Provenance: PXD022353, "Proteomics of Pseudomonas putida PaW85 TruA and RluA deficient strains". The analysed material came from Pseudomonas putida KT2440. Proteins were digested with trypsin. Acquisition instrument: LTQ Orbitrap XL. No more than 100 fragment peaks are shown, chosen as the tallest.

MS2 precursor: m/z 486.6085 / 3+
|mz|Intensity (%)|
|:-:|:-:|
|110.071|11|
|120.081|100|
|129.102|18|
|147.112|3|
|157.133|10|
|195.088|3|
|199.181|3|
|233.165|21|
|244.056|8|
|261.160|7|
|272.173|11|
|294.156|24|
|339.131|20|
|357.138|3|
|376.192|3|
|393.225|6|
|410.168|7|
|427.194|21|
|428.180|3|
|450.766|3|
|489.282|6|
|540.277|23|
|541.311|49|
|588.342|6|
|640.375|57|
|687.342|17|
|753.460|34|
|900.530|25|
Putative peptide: QSGTAIFLVGHVTK
Probability correct: 90%
Modifications: none
Monoisotopic mass: 1456.8038 Da
Cleavages seen: 5 of 13
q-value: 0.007
From protein: DNA repair protein RadA (radA, Q88E24)
Position in protein: 207-220
Order not fixed by the main ion series: Q1-I6, G10-T13
Identified fragments: 120.08: Imm-F | 640.38: y6 | 541.31: y5 | 753.46: y7 | 900.53: y8 | 294.16: internal VGH | 540.28: b6-H2O | 427.19: b5-H2O | 233.17: internal IF-CO | 129.10: y1-H2O | 687.34: b7-H2O | 110.07: Imm-H | 261.16: internal IF | 393.23: internal VGHV | 147.11: y1 | 195.09: internal GH | 428.18: b5-NH3 | 450.77: y8^2 | 357.14: b4-NH3